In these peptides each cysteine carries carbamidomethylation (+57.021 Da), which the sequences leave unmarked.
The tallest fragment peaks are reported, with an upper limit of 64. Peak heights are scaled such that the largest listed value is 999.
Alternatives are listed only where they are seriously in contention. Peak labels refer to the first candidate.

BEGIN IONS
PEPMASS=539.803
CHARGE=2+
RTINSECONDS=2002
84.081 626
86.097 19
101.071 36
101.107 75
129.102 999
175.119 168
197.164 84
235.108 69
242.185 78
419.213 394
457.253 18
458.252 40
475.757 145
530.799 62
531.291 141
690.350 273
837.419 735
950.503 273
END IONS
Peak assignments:
84.081  Imm-K-NH3
86.097  Imm-L/I
101.107  a1
175.119  y1
242.185  b2
419.213  y7(2+)
475.757  y8(2+)
530.799  p-H2O(2+)
531.291  p-NH3(2+)
690.350  y6
837.419  y7
950.503  y8
Top candidate: KLFGSKNER
Reliability: secure, 99%
Close rivals: nothing close
Mods: none; Calculated mass: 1077.5931 Da; Cleavages seen: 4 of 8; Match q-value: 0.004; Protein match: Protein translocase subunit SecA (secA, Q88N69); Species: Pseudomonas putida

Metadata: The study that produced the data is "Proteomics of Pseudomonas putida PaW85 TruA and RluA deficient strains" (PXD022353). The sample was obtained from Pseudomonas putida KT2440. Conditions of this sample: strain: PaW85 (KT2440 isogenic); material: whole cells; genotype: truA deletion; medium: M9 glucose + casamino acids; time: mid-log phase. Enzyme: trypsin. The mass spectrometer used for acquisition was LTQ Orbitrap XL.